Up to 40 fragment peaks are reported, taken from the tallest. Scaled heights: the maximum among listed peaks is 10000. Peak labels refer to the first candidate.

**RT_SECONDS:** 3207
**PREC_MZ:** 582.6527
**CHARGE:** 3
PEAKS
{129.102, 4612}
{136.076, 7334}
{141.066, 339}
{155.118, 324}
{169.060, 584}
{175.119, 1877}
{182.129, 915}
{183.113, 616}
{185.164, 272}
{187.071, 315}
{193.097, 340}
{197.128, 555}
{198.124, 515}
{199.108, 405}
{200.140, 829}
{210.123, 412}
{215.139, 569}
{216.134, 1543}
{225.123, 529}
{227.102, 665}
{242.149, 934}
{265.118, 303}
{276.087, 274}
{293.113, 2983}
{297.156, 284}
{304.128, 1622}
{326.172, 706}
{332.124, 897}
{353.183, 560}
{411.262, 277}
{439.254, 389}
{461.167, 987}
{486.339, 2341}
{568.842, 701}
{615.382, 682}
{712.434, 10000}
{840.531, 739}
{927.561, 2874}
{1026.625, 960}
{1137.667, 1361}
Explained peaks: [(175.119, "y1"), (486.339, "y4"), (615.382, "y5"), (712.434, "y6"), (840.531, "y7"), (927.561, "y8"), (1026.625, "y9"), (187.071, "b2"), (1137.667, "y10-NH3"), (568.842, "y10-H2O++"), (169.060, "b2-H2O"), (332.124, "b3-H2O"), (461.167, "b4-H2O"), (198.124, "int SK-H2O"), (199.108, "int PE-CO"), (216.134, "int SK"), (227.102, "int PE"), (242.149, "int IQ"), (265.118, "int YE-CO"), (293.113, "int YE"), (326.172, "int PEV"), (439.254, "int PEVI"), (136.076, "immonium Y")]
Candidate peptides:
1. EGYEIQVSKPEVIVR, near certain, 99%
PTMs: none
Chemical formula: C78H128N20O25
Calculated monoisotopic mass: 1744.9359 Da
Protein match: Large ribosomal subunit assembly factor BipA (typA, A0A0B6AM43)
Position in protein: 378-392
Protein's organism: Priestia megaterium
Neutral mass: 1744.936 Da

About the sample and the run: organism=Priestia megaterium NBRC 15308 = ATCC 14581. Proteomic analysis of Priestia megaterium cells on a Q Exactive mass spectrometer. Experimental condition: strain: NBRC 15308 (ATCC 14581). The enzyme used for digestion was trypsin. Measured on Q Exactive.